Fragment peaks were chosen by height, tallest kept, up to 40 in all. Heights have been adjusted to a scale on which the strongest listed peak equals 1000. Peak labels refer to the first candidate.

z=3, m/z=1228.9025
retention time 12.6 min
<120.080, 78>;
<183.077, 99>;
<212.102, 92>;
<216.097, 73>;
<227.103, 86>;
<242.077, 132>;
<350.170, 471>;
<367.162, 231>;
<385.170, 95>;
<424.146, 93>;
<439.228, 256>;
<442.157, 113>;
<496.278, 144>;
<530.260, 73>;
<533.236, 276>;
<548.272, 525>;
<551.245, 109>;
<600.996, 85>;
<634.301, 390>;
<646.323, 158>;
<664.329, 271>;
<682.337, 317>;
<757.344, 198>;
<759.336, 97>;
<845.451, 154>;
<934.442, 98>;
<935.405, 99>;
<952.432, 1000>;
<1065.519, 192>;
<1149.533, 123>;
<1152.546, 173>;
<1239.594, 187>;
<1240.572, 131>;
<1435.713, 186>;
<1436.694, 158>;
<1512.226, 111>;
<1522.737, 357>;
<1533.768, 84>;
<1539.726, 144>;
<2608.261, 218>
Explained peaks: 439.228: y3 +TYR, 952.432: y8, 1065.519: y9 +L, 1152.546: y10 +S, 1239.594: y11 +S, 1435.713: y13 +PV, 1522.737: y14 +S, 1149.533: y21++, 1539.726: y29++, 934.442: y8-H2O, 935.405: y8-NH3, 183.077: b2-H2O, 442.157: b5-H2O, 216.097: internal AGS, 385.170: internal GPET, 120.080: immonium F
Putative peptide: EAGSDFGPETSPVLHLDHSADSPVSSLPTAEDTYR
Chance of being right: 90%
Mods: none
Monoisotopic mass: 3683.6863 Da
Bonds covered: 9 of 34
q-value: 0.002
Measured neutral mass: 3683.686 Da
Order not shown by the fragments: E1-F6, G7-L14, H15-D21, P23-V24, P28-D32, T33-R35

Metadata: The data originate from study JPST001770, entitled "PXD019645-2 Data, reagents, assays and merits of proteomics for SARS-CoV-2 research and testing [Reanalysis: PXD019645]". The proteins underwent trypsin digestion. Measured on Orbitrap Fusion Lumos.